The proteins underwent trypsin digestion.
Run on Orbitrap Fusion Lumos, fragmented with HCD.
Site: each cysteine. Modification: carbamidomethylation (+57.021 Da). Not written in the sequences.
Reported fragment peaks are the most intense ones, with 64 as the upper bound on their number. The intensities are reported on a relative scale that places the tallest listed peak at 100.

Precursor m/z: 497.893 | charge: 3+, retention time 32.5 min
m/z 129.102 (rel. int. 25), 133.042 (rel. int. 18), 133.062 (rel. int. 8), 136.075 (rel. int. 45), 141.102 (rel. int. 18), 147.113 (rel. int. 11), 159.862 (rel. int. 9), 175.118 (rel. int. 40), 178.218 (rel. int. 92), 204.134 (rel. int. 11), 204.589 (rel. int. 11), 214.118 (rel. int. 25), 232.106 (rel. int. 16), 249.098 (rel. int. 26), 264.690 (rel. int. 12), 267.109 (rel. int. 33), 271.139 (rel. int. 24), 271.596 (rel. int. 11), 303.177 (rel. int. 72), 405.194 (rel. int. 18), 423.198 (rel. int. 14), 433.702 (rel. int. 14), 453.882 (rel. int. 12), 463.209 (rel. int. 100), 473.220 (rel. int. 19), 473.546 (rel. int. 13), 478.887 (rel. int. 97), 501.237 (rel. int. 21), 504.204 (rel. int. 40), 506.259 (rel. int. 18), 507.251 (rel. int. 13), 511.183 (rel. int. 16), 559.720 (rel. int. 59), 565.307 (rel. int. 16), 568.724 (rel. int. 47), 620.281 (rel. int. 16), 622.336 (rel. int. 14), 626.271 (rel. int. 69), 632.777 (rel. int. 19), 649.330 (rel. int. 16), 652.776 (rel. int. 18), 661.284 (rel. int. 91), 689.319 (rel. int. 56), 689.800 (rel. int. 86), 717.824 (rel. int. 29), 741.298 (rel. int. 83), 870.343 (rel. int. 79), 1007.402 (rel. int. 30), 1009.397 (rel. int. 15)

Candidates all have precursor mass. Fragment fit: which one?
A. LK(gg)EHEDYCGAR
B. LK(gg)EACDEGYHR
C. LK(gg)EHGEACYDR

A fits best. Looking at matched b and y ions, we get 13 for A, 5 for B and 7 for C.

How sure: 0.99
Peak labels: 175.118 = y1, 303.177 = y3, 463.209 = y4, 232.106 = y4++, 626.271 = y5, 741.298 = y6, 870.343 = y7, 1007.402 = y8, 504.204 = y8++, 568.724 = y9++, 689.800 = y10++, 622.336 = b4, 433.702 = b6++, 559.720 = y9-H2O++, 249.098 = internal EH-H2O, 267.109 = internal EH, 133.042 = imm. C(cam), 136.075 = imm. Y